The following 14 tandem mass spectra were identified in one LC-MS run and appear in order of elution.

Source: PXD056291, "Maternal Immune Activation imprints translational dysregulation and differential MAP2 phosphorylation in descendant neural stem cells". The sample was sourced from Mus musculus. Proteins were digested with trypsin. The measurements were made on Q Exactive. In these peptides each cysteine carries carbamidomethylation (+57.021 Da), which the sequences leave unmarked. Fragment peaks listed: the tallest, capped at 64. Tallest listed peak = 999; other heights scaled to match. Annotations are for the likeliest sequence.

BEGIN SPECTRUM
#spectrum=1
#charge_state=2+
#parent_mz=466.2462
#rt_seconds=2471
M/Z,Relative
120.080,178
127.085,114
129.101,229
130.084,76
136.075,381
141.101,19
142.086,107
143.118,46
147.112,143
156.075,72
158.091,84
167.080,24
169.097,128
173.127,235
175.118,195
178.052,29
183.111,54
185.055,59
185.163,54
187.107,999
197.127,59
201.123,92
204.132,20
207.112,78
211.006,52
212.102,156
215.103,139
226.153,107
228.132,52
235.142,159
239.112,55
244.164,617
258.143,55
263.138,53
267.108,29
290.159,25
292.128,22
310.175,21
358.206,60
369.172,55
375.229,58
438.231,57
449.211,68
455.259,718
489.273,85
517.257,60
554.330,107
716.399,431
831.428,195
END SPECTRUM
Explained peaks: 129.101: y1-H2O, 130.084: y1-NH3, 136.075: immonium Y, 147.112: y1, 187.107: a2, 197.127: int VP, 212.102: int PN, 215.103: b2, 226.153: y2-H2O, 228.132: y4^2, 235.142: int VY-CO, 244.164: y2, 263.138: int VY, 358.206: y3, 438.231: y4-NH3, 455.259: y4, 554.330: y5
Likeliest peptide: DVYVPNPK - confident
Bonds covered: 6 of 7 | Measured neutral mass: 930.478 Da

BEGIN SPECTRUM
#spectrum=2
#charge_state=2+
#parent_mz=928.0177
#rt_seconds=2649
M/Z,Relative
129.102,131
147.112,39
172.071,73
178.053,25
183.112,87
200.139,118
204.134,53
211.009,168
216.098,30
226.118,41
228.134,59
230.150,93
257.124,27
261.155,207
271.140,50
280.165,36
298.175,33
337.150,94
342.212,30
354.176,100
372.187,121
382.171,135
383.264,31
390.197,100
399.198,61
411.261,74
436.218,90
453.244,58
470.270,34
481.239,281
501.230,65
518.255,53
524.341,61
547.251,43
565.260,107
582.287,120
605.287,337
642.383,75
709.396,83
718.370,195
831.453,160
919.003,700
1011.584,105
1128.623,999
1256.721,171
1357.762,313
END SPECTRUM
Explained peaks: 129.102: y1-H2O, 147.112: y1, 172.071: int GN, 200.139: a2, 204.134: y2, 216.098: int SQ, 228.134: b2, 230.150: int TK, 261.155: y3, 271.140: int VGN, 280.165: int PTV-H2O, 298.175: int PTV, 372.187: y4-H2O, 382.171: b4-NH3, 390.197: y4, 399.198: b4, 411.261: int PTVI, 481.239: b5-NH3, 501.230: y5-NH3, 518.255: y5, 524.341: int PTVII, 582.287: b6-NH3, 605.287: y6, 709.396: b7-H2O, 718.370: y7, 831.453: y8, 919.003: prec-H2O^2, 1128.623: y11, 1256.721: y12, 1357.762: y13
Likeliest peptide: QVGNVTKPTVIISQEGGK - confident
Bonds covered: 13 of 17 | Measured neutral mass: 1854.021 Da

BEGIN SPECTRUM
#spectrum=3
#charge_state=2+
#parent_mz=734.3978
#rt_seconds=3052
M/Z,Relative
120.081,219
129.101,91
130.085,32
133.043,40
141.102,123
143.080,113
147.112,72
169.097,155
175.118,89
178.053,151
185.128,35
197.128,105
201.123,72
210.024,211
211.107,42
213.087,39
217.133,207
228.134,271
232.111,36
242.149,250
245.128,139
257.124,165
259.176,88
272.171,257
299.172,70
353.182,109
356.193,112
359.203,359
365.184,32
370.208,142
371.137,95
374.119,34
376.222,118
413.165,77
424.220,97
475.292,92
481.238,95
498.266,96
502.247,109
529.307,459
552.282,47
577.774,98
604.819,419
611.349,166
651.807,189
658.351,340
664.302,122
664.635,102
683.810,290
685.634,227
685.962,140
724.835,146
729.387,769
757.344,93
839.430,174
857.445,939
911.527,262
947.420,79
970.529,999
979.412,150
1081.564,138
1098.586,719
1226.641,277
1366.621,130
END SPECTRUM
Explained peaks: 143.080: b2, 175.118: y1, 201.123: int LS, 228.134: int VQ, 242.149: b3, 257.124: int QQ, 272.171: y2, 299.172: int AVQ, 353.182: b4-NH3, 356.193: y7-H2O^2, 359.203: y3, 370.208: b4, 481.238: b5-NH3, 498.266: b5, 529.307: y5, 604.819: y11-H2O^2, 611.349: b6, 658.351: y6, 729.387: y7, 839.430: y8-H2O, 857.445: y8, 970.529: y9, 1081.564: y10-NH3, 1098.586: y10, 1226.641: y11
Likeliest peptide: AAVQQLQAEGLSPR - confident
Bonds covered: 11 of 13 | Measured neutral mass: 1466.781 Da

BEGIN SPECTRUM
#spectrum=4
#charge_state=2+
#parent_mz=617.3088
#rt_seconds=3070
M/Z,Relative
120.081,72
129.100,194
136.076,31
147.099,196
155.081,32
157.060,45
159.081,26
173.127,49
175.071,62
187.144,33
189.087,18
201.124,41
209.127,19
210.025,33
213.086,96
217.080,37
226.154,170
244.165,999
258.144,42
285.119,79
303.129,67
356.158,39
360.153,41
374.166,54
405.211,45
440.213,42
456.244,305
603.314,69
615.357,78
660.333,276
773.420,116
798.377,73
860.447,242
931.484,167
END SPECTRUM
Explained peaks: 120.081: immonium F, 157.060: b2-H2O, 173.127: int SL-CO, 175.071: b2, 201.124: int SL, 213.086: int PD, 226.154: y2-H2O, 244.165: y2, 258.144: int SLG, 285.119: b3-H2O, 303.129: b3, 356.158: b4-H2O, 360.153: int FPD, 374.166: b4, 405.211: int SLGF, 456.244: y4, 603.314: y5, 660.333: y6, 773.420: y7, 860.447: y8, 931.484: y9
Likeliest peptide: SSQASLGFPDPK - confident
Bonds covered: 8 of 11 | Measured neutral mass: 1232.603 Da

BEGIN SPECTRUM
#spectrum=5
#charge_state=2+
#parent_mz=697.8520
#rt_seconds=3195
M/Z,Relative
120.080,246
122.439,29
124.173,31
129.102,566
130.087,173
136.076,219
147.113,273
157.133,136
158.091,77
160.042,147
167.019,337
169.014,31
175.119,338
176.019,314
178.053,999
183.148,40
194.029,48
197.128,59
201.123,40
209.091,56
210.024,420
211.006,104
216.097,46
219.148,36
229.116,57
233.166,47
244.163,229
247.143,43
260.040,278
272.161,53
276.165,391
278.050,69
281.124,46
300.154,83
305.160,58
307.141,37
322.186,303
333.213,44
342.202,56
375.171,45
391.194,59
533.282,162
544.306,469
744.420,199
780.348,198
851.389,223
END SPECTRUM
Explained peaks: 120.080: immonium F, 129.102: y1-H2O, 130.087: y1-NH3, 147.113: y1, 333.213: y3, 391.194: b3, 544.306: y5, 744.420: y7, 851.389: b7
Likeliest peptide: KDFMESLPNSVK - fairly confident
Bonds covered: 5 of 11 | Measured neutral mass: 1393.689 Da

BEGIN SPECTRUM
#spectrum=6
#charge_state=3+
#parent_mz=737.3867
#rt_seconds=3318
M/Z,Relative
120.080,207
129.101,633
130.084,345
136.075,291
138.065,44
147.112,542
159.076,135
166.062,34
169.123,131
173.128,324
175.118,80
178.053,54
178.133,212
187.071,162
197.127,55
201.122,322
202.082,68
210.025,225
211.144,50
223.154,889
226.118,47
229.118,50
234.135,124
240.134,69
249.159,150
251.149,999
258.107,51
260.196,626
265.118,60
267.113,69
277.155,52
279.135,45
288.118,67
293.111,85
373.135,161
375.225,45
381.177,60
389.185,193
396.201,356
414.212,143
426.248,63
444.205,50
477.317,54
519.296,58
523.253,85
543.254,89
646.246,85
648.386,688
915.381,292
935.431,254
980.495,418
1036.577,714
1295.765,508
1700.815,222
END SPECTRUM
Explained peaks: 129.101: y1-H2O, 130.084: y1-NH3, 136.075: immonium Y, 147.112: y1, 159.076: int GE-CO, 173.128: int LS-CO, 187.071: int GE, 197.127: int PV, 201.122: int LS, 223.154: a2, 229.118: int DL, 249.159: int LY-CO, 251.149: b2, 258.107: int EAG, 260.196: y2, 265.118: int YE-CO, 277.155: int LY, 293.111: int YE, 373.135: int AGED, 375.225: y3, 396.201: b3-H2O, 414.212: b3, 426.248: int RPAT, 543.254: b4, 648.386: y12^2, 915.381: b8, 980.495: y18^2, 1295.765: y12
Likeliest peptide: HLYEAGEDPVLSRPATVDLK - fairly confident
Bonds covered: 7 of 19 | Measured neutral mass: 2209.138 Da

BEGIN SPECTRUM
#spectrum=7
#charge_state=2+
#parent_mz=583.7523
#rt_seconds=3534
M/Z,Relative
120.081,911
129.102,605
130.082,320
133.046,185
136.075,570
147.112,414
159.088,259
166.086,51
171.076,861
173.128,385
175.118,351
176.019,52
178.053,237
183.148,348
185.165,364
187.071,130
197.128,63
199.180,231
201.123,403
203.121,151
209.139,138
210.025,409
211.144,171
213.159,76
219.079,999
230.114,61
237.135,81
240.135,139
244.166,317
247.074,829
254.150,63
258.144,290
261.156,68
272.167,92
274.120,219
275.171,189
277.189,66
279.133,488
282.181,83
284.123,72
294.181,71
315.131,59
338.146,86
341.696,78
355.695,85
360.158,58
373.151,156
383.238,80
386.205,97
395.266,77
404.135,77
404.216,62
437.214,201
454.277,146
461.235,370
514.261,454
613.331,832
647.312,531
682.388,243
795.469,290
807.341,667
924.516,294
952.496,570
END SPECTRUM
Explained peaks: 129.102: y1-H2O, 147.112: y1, 219.079: a2, 247.074: b2, 258.144: y2-NH3, 275.171: y2, 315.131: int GEQ, 360.158: b3, 373.151: int WGE, 386.205: y3-H2O, 404.135: int CWG, 404.216: y3, 461.235: y4, 647.312: y5, 807.341: y6
Likeliest peptide: DMICWGEQK - confident
Bonds covered: 7 of 8 | Measured neutral mass: 1165.490 Da

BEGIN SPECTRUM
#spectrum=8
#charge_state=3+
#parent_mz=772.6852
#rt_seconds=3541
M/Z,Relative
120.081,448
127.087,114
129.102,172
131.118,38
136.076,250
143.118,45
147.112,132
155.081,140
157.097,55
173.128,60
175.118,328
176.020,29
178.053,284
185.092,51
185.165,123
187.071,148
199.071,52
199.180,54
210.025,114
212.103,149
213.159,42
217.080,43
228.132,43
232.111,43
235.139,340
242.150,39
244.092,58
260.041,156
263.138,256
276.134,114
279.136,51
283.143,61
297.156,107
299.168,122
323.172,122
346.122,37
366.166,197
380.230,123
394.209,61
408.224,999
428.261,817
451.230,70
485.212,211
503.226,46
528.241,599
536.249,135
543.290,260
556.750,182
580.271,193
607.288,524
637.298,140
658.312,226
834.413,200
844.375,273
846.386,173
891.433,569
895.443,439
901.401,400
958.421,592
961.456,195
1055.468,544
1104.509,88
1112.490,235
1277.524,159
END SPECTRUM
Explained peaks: 120.081: immonium F, 127.087: int PG-CO, 136.076: immonium Y, 155.081: int PG, 157.097: int SP-CO, 175.118: y1, 185.092: int SP, 187.071: int GE, 212.103: int GPG, 235.139: a2, 244.092: int GEG, 263.138: b2, 276.134: int FQ, 297.156: int PGAA, 323.172: int PPGA, 394.209: int PPGAA, 428.261: y4, 451.230: int PPGAAG, 528.241: y11^2, 543.290: y5, 556.750: y12^2, 607.288: b5-H2O, 658.312: y6, 844.375: y8, 846.386: y19^2, 901.401: y9, 958.421: y10, 1055.468: y11, 1112.490: y12
Likeliest peptide: VYFQSPPGAAGEGPGGADDDGPVR - fairly confident
Bonds covered: 11 of 23 | Measured neutral mass: 2315.034 Da

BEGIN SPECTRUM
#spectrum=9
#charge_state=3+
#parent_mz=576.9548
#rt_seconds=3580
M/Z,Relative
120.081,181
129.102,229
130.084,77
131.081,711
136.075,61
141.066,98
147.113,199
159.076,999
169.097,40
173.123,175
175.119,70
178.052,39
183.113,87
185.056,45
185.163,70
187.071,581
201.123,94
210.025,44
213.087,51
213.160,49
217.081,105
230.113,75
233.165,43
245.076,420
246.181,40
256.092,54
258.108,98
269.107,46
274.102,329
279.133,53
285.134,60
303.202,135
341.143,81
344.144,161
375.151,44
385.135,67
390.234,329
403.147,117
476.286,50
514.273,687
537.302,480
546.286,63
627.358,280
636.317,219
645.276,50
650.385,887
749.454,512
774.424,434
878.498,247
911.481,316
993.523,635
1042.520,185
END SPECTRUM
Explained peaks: 120.081: immonium F, 159.076: a2, 175.119: y1, 187.071: b2, 230.113: a3, 258.108: b3, 341.143: b4-H2O, 514.273: y5, 627.358: y6, 636.317: y11^2, 774.424: y7, 911.481: y8, 1042.520: y9
Likeliest peptide: DAATVTQMHFLPGQGR - confident
Bonds covered: 9 of 15 | Measured neutral mass: 1727.843 Da

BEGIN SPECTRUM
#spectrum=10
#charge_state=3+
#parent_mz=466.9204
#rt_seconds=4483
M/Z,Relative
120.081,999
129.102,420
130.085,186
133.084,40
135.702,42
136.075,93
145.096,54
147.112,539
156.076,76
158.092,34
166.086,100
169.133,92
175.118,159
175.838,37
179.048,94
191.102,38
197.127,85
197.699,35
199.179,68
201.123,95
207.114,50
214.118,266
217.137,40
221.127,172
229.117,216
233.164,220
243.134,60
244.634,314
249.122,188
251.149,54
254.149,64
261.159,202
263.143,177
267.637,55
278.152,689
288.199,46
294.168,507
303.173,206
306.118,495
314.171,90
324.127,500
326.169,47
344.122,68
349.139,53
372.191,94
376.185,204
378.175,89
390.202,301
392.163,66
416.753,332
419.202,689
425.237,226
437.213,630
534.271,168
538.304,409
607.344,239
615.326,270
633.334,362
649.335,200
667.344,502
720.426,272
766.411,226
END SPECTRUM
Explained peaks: 120.081: immonium F, 129.102: y1-H2O, 130.085: y1-NH3, 147.112: y1, 169.133: int PV-CO, 197.127: int PV, 201.123: int VE-CO, 229.117: int VE, 233.164: int FL-CO, 251.149: int HL, 261.159: int FL, 267.637: b5^2, 278.152: y2, 306.118: b3-H2O, 324.127: b3, 372.191: int EFL-H2O, 376.185: int VEF, 390.202: int EFL, 419.202: b4-H2O, 425.237: int PVVE, 437.213: b4, 534.271: b5, 538.304: y4, 615.326: b6-H2O, 633.334: b6, 649.335: y5-H2O, 667.344: y5, 766.411: y6
Likeliest peptide: EGHLPVVEFLMK - confident
Bonds covered: 8 of 11 | Measured neutral mass: 1397.739 Da

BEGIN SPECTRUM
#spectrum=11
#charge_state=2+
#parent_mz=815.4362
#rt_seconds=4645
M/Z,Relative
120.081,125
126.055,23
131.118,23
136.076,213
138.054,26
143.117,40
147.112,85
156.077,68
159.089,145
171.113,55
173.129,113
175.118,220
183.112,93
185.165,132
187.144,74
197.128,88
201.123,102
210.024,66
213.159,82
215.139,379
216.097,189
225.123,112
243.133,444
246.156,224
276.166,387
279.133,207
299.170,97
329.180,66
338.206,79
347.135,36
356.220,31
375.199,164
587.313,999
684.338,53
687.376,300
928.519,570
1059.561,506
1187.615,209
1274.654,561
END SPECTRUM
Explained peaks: 173.129: int IS-CO, 175.118: y1, 183.112: int IS-H2O, 201.123: int IS, 215.139: a2, 216.097: int SQ, 225.123: b2-H2O, 243.133: b2, 246.156: y2, 329.180: int ISQ, 338.206: b3-H2O, 347.135: int SQM, 356.220: b3, 375.199: y3, 684.338: b6-H2O, 687.376: y6, 928.519: y8, 1059.561: y9, 1187.615: y10, 1274.654: y11
Likeliest peptide: ELISQMLQVNVEAR - confident
Bonds covered: 9 of 13 | Measured neutral mass: 1628.858 Da

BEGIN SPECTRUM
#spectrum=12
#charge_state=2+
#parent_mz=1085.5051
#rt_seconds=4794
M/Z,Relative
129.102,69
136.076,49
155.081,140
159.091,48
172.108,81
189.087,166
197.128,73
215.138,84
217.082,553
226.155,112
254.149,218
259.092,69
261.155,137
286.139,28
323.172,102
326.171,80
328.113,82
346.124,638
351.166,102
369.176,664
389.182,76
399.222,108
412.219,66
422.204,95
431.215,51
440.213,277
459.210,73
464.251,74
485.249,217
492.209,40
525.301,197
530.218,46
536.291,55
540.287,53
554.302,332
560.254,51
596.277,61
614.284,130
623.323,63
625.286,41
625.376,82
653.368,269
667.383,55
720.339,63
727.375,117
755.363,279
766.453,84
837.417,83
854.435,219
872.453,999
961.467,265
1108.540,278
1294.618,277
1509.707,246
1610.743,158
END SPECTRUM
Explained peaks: 129.102: y1-H2O, 159.091: immonium W, 189.087: a2, 197.128: int IT-H2O, 215.138: int IT, 217.082: b2, 259.092: int EE, 261.155: y2, 328.113: b3-H2O, 346.124: b3, 431.215: a4, 459.210: b4, 485.249: y4, 560.254: b5, 596.277: y5-H2O, 614.284: y5, 727.375: y6, 755.363: y13^2, 961.467: y8, 1108.540: y9, 1294.618: y10, 1509.707: y13, 1610.743: y14
Likeliest peptide: SEEITTGSAWFSFLESHNK - confident
Bonds covered: 12 of 18 | Measured neutral mass: 2168.996 Da

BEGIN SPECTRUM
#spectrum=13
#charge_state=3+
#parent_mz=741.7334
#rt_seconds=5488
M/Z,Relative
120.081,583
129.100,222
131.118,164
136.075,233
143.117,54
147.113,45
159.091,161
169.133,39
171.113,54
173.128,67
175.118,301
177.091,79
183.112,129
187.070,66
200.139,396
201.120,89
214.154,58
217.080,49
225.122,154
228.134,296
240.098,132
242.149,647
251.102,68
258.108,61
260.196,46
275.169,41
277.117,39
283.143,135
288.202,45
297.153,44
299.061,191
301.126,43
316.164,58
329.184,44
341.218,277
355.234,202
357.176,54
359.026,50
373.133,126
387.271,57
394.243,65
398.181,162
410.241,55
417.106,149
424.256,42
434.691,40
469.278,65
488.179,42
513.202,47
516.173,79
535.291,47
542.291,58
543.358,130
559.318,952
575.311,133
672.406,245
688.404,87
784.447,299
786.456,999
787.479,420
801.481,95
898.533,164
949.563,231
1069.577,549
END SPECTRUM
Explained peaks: 159.091: immonium W, 175.118: y1, 200.139: a2, 214.154: int IQ-CO, 228.134: b2, 240.098: int QE-H2O, 242.149: int IQ, 258.108: int QE, 288.202: y2, 329.184: int QIS, 341.218: b3, 355.234: int LIQ, 373.133: int QED, 398.181: int PWN, 469.278: b4, 535.291: y9^2, 542.291: y5-NH3, 559.318: y5, 672.406: y6, 1069.577: y9
Likeliest peptide: NLIQISIQEDPWNLPSSIR - confident
Bonds covered: 8 of 18 | Measured neutral mass: 2222.178 Da

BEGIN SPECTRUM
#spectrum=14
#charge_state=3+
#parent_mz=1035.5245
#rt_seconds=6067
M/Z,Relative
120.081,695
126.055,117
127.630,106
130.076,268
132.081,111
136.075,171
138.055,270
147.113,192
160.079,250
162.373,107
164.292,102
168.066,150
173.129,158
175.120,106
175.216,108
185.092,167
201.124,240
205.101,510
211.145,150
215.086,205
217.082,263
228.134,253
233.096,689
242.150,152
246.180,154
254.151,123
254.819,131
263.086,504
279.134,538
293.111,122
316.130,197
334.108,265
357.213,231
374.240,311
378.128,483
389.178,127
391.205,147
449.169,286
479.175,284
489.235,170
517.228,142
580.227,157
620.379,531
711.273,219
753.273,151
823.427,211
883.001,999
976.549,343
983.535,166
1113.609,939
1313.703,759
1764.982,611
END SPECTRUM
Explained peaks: 120.081: immonium F, 147.113: y1, 173.129: int LS-CO, 185.092: int SP, 201.124: int LS, 205.101: a2, 211.145: int PL, 215.086: b2-H2O, 217.082: int TD, 228.134: int VQ, 233.096: b2, 242.150: int LQ, 246.180: y2, 316.130: b3-H2O, 357.213: y3-NH3, 374.240: y3, 378.128: int DFD, 449.169: b4, 479.175: int TDFD, 620.379: y5, 711.273: b6, 883.001: y15^2, 976.549: y8, 983.535: y17^2, 1113.609: y9, 1313.703: y11, 1764.982: y15
Likeliest peptide: MTTDFDLSLDNSPLLQSIHQLDFVQVK - fairly confident
Bonds covered: 12 of 26 | Measured neutral mass: 3103.552 Da